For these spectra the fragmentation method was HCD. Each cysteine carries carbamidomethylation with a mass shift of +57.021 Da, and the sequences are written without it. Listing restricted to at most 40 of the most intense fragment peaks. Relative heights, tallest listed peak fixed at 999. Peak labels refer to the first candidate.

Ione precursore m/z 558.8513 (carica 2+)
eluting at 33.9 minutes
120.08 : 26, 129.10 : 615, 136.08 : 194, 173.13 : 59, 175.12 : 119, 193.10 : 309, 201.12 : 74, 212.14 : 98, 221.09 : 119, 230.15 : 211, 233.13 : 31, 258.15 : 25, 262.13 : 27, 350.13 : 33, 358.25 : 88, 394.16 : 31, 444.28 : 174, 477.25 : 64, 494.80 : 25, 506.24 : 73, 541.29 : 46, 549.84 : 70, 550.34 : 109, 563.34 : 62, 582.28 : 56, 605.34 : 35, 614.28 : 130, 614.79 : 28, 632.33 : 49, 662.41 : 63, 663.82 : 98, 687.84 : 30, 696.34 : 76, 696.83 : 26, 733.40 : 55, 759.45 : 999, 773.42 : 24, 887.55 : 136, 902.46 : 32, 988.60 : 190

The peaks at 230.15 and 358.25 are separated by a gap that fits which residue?
The observed gap, 128.10, agrees with the residue mass of lysine (K), 128.09.

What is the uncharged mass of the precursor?
1115.688 Da, the result of (m/z minus 1.00728) times 2.

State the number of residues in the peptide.
Residue count: 10.

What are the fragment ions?
  175.12 y(1) +R
  563.34 y(5)
  662.41 y(6) +V
  759.45 y(7) +P
  887.55 y(8) +K
  444.28 y(8)++
  988.60 y(9) +T
  494.80 y(9)++
  230.15 b(2) +KT
  358.25 b(3) +K
  212.14 b(2)-H2O
  549.84 prec-H2O++
  550.34 prec-NH3++
  120.08 immonium F

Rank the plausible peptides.
KTKPVAFAVR
ID confidence: 99%